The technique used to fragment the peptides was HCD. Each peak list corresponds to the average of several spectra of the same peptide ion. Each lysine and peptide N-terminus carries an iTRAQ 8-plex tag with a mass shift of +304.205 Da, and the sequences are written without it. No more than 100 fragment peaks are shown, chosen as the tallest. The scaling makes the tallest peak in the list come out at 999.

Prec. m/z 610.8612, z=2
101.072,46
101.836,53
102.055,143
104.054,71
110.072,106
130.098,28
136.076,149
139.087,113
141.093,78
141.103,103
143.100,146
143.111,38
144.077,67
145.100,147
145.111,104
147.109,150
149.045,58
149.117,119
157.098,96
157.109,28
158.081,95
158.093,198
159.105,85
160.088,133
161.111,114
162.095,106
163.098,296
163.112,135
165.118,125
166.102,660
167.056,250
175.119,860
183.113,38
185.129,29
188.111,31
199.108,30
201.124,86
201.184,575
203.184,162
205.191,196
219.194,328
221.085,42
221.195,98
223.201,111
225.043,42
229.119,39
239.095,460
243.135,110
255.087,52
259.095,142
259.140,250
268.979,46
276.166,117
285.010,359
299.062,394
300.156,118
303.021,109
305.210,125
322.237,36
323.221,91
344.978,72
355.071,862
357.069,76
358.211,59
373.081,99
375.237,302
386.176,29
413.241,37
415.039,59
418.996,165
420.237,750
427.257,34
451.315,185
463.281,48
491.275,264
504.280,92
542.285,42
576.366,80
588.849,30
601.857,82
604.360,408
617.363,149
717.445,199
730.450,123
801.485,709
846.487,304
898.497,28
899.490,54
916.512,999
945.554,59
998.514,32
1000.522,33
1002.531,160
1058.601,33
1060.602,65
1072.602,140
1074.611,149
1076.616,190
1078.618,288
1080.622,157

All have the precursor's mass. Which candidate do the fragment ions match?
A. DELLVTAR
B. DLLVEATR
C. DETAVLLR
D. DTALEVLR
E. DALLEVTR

Select E (DALLEVTR). Ion types: b and y; matched: 3 for A, 5 for B, 3 for C, 3 for D and 13 for E.

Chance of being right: 0.99
Assigned peaks: immonium E at 102.055, y1-H2O at 157.109, y1-NH3 at 158.093, y1 at 175.119, y2-NH3 at 259.140, y2 at 276.166, tag ion at 305.210, y3-NH3 at 358.211, y3 at 375.237, b1 at 420.237, int(ALLE) at 427.257, a2 at 463.281, b2 at 491.275, y4 at 504.280, a3 at 576.366, parent-H2O^2 at 601.857, b3 at 604.360, y5 at 617.363, b4 at 717.445, y6 at 730.450, y7 at 801.485, b5 at 846.487, b6 at 945.554